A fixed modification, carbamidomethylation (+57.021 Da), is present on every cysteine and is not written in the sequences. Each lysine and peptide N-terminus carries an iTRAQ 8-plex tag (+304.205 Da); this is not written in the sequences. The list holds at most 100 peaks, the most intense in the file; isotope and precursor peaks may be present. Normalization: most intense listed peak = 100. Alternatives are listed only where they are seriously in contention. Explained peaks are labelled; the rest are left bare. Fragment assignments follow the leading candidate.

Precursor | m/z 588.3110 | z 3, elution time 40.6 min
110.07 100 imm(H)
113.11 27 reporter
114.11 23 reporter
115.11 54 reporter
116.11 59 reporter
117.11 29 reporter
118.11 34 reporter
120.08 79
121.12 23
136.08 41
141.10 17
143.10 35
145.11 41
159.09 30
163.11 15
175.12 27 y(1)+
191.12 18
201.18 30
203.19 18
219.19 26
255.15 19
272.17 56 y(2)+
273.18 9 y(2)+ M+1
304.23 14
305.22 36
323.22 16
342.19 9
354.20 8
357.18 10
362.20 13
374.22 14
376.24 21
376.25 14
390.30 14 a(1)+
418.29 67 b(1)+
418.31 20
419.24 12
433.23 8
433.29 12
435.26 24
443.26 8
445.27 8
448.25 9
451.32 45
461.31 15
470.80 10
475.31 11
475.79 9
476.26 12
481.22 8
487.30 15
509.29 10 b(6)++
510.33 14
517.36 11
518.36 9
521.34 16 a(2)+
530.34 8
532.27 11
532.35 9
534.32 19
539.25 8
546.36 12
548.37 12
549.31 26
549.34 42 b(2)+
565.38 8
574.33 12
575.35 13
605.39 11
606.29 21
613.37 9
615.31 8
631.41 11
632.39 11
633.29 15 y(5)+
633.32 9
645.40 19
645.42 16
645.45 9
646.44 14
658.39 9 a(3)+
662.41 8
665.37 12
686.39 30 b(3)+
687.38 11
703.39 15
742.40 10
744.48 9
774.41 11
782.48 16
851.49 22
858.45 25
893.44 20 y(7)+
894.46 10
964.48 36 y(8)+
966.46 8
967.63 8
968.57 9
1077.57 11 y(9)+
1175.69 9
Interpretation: LMHIAFITMEPR
Confidence in the match: 0.99
Molecular formula: C73[13C]7H131N20[15N]O19S2
Precursor error: -26.3 ppm
Bonds covered: 9 of 11
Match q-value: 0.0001

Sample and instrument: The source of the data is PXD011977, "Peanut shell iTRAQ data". The sample comes from Arachis hypogaea. Recorded for this sample: run type: fraction series; material: shell; extract: high-pH reversed-phase peptide fraction; itraq channels: mixed treatment conditions. The peptides result from digestion with trypsin. Spectra were acquired on TripleTOF 5600.